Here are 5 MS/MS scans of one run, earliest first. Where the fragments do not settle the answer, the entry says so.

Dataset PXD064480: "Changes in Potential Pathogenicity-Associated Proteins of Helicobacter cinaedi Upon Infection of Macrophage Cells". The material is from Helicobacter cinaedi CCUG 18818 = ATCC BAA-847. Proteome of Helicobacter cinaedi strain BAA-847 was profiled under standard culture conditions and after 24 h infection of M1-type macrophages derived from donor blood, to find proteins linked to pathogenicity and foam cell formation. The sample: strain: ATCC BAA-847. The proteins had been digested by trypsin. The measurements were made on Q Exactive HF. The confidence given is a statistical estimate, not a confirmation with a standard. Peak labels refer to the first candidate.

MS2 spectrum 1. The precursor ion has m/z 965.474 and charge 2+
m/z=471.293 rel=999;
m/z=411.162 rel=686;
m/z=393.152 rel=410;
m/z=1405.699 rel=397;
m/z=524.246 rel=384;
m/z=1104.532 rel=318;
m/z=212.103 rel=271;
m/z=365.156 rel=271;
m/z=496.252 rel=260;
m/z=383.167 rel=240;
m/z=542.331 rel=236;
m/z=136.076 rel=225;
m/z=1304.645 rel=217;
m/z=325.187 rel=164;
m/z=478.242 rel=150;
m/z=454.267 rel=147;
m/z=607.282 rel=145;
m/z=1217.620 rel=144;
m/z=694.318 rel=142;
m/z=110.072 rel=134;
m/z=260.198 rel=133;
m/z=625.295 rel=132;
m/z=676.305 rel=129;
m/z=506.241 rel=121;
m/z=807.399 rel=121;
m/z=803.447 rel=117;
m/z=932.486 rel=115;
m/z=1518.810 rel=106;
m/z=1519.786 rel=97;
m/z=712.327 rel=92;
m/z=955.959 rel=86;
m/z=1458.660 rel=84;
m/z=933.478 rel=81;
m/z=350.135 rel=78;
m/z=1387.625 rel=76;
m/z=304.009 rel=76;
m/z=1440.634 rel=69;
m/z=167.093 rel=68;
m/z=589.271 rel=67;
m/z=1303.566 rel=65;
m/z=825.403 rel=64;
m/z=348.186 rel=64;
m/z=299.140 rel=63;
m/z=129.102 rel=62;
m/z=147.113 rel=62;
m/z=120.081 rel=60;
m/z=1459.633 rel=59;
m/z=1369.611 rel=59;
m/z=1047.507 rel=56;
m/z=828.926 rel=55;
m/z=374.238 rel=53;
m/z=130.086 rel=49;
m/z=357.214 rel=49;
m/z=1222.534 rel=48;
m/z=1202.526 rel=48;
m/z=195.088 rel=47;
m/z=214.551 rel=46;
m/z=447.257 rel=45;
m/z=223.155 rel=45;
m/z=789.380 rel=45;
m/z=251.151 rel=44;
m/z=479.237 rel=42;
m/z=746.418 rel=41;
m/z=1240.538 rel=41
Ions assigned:
147.113,y1 +K
260.198,y2 +L
374.238,y3 +N
471.293,y4 +P
542.331,y5 +A
746.418,y7 +GF
803.447,y8 +G
932.486,y9 +E
1047.507,y10 +D
1104.532,y11 +G
1217.620,y12 +I
1304.645,y13 +S
1405.699,y14 +T
411.162,b4
524.246,b5 +I
625.295,b6 +T
712.327,b7 +S
825.403,b8 +I
1240.538,b13
1387.625,b14 +F
694.318,b14++
1458.660,b15 +A
129.102,y1-H2O
130.086,y1-NH3
357.214,y3-NH3
454.267,y4-NH3
393.152,b4-H2O
506.241,b5-H2O
607.282,b6-H2O
807.399,b8-H2O
1222.534,b13-H2O
1369.611,b14-H2O
1440.634,b15-H2O
383.167,a4
496.252,a5
955.959,parent-H2O++
167.093,internal GH-CO
195.088,internal GH
212.103,internal PN
223.155,internal HI-CO
251.151,internal HI
325.187,internal PNL
110.072,H immonium
120.081,F immonium
Candidate: ESGHITSIGDEGGFAPNLK isolated at M+1, 99%
Bonds covered: 15 of 18 | Organism: Helicobacter cinaedi | Order not shown by the fragments: E1-H4

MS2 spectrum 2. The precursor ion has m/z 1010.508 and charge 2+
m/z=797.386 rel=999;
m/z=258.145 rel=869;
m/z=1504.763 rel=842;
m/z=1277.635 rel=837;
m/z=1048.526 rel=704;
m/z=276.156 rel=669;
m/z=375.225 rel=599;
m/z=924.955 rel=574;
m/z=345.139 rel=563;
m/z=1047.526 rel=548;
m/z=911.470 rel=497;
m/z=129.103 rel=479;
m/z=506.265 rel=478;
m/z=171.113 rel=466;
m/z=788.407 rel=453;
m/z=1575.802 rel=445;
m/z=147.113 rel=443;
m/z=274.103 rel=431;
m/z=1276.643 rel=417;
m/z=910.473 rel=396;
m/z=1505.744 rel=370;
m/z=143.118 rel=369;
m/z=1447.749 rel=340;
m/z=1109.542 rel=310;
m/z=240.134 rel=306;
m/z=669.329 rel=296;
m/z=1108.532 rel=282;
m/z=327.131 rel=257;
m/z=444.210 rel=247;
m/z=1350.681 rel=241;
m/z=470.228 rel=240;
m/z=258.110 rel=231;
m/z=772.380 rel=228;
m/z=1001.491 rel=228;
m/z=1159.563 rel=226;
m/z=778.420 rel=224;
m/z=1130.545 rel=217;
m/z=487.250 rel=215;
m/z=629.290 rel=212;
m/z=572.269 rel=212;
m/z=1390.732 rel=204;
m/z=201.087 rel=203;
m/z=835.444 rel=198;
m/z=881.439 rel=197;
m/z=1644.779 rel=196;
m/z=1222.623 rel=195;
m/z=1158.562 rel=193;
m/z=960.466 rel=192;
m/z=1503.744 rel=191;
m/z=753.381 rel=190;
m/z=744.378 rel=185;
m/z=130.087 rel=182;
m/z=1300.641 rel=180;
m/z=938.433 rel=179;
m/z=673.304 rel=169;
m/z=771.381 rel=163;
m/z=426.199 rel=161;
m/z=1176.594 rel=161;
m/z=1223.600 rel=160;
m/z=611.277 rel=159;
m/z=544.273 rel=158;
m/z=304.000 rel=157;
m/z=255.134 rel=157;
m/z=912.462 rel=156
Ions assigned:
147.113,y1 +K
276.156,y2 +E
375.225,y3 +V
506.265,y4 +M
669.329,y5 +Y
797.386,y7 +GA
910.473,y8 +I
1047.526,y9 +H
1176.594,y10 +Q[+0.9840]
1277.635,y11 +T
1447.749,y13 +GI
1504.763,y14 +G
1575.802,y15 +A
788.407,y15++
881.439,y17++ +GE
924.955,y18++ +S
960.466,y19++ +A
171.113,b2 +VA
258.145,b3 +S
444.210,b5 +GE
572.269,b7 +AG
629.290,b8 +G
1109.542,b12
1222.623,b13 +I
1350.681,b15 +GA
1644.779,b17 +YM
129.103,y1-H2O
130.087,y1-NH3
1158.562,y10-H2O
1159.563,y10-NH3
744.378,y14-NH3++
240.134,b3-H2O
426.199,b5-H2O
611.277,b8-H2O
143.118,a2
544.273,a7
1001.491,parent-NH3++
201.087,internal EA
258.110,internal GEA
274.103,internal SGE
345.139,internal ASGE
911.470,y8 isotope
1048.526,y9 isotope
Candidate: VASGEAGGITQ[+0.9840]HIGAYMVEK isolated at M+1, 90%
Bonds covered: 17 of 19 | Organism: Helicobacter cinaedi | Order not shown by the fragments: G4-E5, G14-A15

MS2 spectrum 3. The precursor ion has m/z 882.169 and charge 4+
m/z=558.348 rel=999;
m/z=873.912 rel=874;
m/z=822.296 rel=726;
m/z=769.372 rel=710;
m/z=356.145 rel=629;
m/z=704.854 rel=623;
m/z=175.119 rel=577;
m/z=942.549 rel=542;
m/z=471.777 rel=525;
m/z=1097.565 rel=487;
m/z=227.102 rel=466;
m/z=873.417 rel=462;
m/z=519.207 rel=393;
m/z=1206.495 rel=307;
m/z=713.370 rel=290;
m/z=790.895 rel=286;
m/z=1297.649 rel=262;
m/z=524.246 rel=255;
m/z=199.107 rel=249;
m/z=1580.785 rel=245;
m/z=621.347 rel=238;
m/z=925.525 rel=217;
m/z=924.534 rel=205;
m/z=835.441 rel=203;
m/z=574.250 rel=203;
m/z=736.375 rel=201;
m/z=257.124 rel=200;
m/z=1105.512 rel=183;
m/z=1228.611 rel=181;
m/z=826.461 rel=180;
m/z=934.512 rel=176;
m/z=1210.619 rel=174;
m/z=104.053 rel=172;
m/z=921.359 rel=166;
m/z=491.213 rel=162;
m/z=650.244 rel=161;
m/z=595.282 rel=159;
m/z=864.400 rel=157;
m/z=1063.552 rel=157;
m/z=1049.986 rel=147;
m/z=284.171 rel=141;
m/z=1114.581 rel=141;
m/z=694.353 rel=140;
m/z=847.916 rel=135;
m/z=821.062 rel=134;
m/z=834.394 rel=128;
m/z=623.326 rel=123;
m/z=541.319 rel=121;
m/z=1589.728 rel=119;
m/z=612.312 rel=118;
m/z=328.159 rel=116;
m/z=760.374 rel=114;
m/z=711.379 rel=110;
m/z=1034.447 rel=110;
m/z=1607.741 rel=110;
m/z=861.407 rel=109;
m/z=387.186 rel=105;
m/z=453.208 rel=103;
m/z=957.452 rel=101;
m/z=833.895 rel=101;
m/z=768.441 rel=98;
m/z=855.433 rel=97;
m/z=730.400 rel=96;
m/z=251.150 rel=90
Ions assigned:
284.171,y2 +HK
621.347,y5 +SHL
736.375,y6 +D
835.441,y7 +V
934.512,y8 +V
1063.552,y9 +E
1210.619,y10 +F
1297.649,y11 +S
1580.785,y13 +PW
790.895,y13++
847.916,y14++ +N
1049.986,y18++
257.124,b3 +AAN
328.159,b4 +A
612.312,b8
711.379,b9 +V
855.433,b11 +SG
1097.565,b13 +LE
1228.611,b14 +M
1105.512,y19-NH3++
524.246,b7-NH3
595.282,b8-NH3
694.353,b9-NH3
387.186,internal SGLE
453.208,internal DSHL
104.053,M immonium
Candidate: AANAGGVAVSGLEMAQN[+0.9840]ASMNPWSFEVVDSHLHK, 65% or AANAGGVAVSGLEMAQNASMN[+0.9840]PWSFEVVDSHLHK, 20%
Organism: Helicobacter cinaedi

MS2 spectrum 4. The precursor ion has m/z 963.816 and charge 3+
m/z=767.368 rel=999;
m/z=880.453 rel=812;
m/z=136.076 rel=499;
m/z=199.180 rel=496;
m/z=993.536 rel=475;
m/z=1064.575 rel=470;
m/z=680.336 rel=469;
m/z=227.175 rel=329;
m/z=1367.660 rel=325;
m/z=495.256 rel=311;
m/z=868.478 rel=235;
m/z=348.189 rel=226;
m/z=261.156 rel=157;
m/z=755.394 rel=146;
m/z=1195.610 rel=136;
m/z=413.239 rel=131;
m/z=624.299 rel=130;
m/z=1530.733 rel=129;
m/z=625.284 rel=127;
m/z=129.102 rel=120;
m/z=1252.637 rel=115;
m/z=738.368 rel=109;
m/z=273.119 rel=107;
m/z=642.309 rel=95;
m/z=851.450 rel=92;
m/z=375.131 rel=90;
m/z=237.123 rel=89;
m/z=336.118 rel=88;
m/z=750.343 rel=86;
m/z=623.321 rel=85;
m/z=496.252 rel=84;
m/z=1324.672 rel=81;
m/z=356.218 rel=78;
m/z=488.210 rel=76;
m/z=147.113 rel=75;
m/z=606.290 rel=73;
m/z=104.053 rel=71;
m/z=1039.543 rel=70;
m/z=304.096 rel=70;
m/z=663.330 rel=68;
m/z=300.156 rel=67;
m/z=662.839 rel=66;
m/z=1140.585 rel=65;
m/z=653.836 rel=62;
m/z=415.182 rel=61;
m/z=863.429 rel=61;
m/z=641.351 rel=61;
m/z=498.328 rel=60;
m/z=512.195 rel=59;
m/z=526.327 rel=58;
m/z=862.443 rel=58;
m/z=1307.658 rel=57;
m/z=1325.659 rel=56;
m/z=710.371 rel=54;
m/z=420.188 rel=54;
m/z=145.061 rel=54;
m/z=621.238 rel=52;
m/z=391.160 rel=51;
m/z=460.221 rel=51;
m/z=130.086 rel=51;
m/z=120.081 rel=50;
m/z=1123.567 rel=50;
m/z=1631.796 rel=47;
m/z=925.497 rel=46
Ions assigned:
147.113,y1 +K
261.156,y2 +N
348.189,y3 +S
495.256,y4 +F
623.321,y5 +Q
680.336,y6 +G
767.368,y7 +S
880.453,y8 +L
993.536,y9 +L
1064.575,y10 +A
227.175,b2 +LI
356.218,b3 +E
413.239,b4 +G
526.327,b5 +L
641.351,b6 +D
755.394,b7 +N
868.478,b8 +I
925.497,b9 +G
1039.543,b10 +N
1140.585,b11 +T
129.102,y1-H2O
130.086,y1-NH3
606.290,y5-NH3
750.343,y7-NH3
862.443,y8-H2O
863.429,y8-NH3
738.368,b7-NH3
851.450,b8-NH3
1123.567,b11-NH3
1324.672,b13-H2O
1325.659,b13-NH3
199.180,a2
498.328,a5
145.061,internal SG
273.119,internal GNT
300.156,internal IEG
415.182,internal EGLD
420.188,internal SGQF
104.053,M immonium
120.081,F immonium
136.076,Y immonium
Candidate: LIEGLDNIGNTTTYNGM[+15.9949]ALLSGQFSNK isolated at M+2, 95% or LIEGLDNIGNTTTYN[+0.9840]GM[+15.9949]ALLSGQFSNK isolated at M+1, 5%
The 1 Da shift has two readings: isotope or deamidation.
Bonds covered: 20 of 26 | Organism: Helicobacter cinaedi | Order not shown by the fragments: T12-M17

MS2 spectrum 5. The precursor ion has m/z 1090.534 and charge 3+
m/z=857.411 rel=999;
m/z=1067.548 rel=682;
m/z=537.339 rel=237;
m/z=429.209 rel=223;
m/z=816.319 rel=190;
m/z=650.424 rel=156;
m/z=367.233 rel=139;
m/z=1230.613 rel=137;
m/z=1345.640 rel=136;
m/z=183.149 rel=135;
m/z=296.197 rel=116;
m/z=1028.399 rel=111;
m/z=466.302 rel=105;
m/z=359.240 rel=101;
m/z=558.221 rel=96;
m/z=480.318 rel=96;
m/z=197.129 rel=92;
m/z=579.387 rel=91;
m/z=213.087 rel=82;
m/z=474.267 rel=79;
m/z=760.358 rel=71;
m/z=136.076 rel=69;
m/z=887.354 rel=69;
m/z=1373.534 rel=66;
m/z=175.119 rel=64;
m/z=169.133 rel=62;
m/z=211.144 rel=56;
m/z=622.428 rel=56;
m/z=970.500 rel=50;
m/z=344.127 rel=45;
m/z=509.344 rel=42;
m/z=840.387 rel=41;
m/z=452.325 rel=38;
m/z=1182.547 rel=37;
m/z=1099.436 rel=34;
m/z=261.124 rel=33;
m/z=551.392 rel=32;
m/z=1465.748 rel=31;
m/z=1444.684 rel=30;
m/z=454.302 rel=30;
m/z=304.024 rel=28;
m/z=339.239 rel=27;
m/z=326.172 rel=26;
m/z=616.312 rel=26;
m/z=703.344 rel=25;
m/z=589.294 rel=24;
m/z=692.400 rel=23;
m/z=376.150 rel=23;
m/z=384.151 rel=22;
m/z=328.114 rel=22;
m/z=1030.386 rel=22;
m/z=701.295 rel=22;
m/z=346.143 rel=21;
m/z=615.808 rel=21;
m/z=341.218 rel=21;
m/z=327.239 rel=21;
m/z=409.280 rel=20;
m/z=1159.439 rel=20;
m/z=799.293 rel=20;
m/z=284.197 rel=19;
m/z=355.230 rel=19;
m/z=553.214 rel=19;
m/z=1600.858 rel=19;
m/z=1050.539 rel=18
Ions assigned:
175.119,y1 +R
359.240,y3 +AI
474.267,y4 +D
589.294,y5 +D
703.344,y6 +N
760.358,y7 +G
857.411,y8 +P
429.209,y8++
970.500,y9 +I
1067.548,y10 +P
1230.613,y11 +Y
615.808,y11++
1345.640,y12 +D
284.197,b3 +LGI
480.318,b5 +PV
579.387,b6 +V
650.424,b7 +A
1465.748,b14
840.387,y8-NH3
452.325,a5
551.392,a6
622.428,a7
169.133,internal PV-CO
183.149,internal IP-CO
197.129,internal PV
211.144,internal IP
213.087,internal DP
261.124,internal YP
296.197,internal PVV
326.172,internal PLD
328.114,internal DPD
367.233,internal GIPV
376.150,internal DYP
384.151,internal PGND
409.280,internal IPVV
701.295,internal PLDTNC[+57.0215]
136.076,Y immonium
616.312,y11++ isotope
Candidate: LGIPVVAPLDTNC[+57.0215]DPDM[+15.9949]VDYPIPGNDDAIR isolated at M+1, 85%
Bonds covered: 16 of 29 | Organism: Helicobacter cinaedi | Order not shown by the fragments: L1-I3, P4-V5, P8-D14, P15-V18, A28-I29